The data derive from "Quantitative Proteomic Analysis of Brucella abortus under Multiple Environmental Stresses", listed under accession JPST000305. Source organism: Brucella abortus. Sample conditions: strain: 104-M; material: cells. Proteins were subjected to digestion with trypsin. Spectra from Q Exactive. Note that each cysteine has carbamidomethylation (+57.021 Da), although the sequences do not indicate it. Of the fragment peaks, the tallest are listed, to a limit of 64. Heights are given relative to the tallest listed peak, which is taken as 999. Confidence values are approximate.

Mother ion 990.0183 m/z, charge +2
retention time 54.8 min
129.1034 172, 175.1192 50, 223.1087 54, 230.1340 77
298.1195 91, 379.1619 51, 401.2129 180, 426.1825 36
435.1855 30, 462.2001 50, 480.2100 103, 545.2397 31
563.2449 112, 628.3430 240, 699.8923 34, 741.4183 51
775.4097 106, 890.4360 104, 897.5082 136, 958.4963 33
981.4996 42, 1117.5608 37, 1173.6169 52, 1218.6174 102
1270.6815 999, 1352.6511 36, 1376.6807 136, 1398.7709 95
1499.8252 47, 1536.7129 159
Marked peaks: y1+ +R at 175.12, y5+ at 628.34, y8+ +GVI at 897.51, y11+ +PFE at 1270.68, y12+ +K at 1398.77, y12++ at 699.89, y13+ +T at 1499.83, b3+ +SYQ at 379.16, b4+ +T at 480.21, b4-H2O+ at 462.20, b5-H2O+ at 563.24, a2+ at 223.11, precursor-NH3++ at 981.50
Potential peptides:
* SYQTTKPFEGVIPNLER (high, 99%)
Modifications: none; Elemental formula: C89H139N23O28; Calculated mass: 1978.0160 Da; Explained intensity: 58%; Bonds covered: 7 of 16; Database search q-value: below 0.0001; Order not fixed by the main ion series: S1-Q3, P7-E9, G10-I12, P13-E16
Probably mixed in: EWQCGTTQVDFNLPER, charge 2, m/z 990.45; its peaks: y3+ at 401.21, y6+ at 775.41, y7+ at 890.44, y9+ at 1117.56, y10+ at 1218.62, y12+ at 1376.68, y13+ at 1536.71